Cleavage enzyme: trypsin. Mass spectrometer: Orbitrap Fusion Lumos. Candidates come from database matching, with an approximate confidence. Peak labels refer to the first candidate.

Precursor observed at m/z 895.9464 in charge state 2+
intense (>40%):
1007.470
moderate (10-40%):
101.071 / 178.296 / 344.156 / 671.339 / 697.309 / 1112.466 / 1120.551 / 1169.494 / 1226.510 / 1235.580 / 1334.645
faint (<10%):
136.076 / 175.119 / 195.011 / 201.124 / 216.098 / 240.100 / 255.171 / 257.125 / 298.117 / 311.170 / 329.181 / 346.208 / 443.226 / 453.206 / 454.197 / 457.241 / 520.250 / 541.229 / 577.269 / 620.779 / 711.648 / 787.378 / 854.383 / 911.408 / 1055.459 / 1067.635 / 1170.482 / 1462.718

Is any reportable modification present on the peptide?
Yes, it bears carbamidomethylation on C11.

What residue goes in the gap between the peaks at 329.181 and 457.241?
They sit 128.060 apart, and that matches glutamine (Q) (residue mass 128.059).

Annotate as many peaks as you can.
101.071 = Q immonium, 136.076 = Y immonium, 175.119 = y1, 201.124 = b2, 216.098 = int(SQ), 257.125 = int(QQ), 311.170 = b3-H2O, 329.181 = b3, 344.156 = int(SQQ), 443.226 = int(SQQV), 457.241 = b4, 520.250 = y4-NH3, 671.339 = b6, 697.309 = y5, 787.378 = y13-NH3++, 1007.470 = y8, 1120.551 = y9, 1235.580 = y10, 1334.645 = y11, 1462.718 = y12

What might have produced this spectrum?
ISQQVDLPNVC[Carbamidomethyl]AQYR
Confidence: secure

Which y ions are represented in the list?
y1, y5, y8, y9, y10, y11 and y12.

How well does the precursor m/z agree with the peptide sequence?
The error is +0.1 ppm, given a calculated m/z of 895.9463.

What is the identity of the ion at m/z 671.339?
m/z 671.339 corresponds to b6, i.e. the first 6 residues (ISQQVD), charge 1+.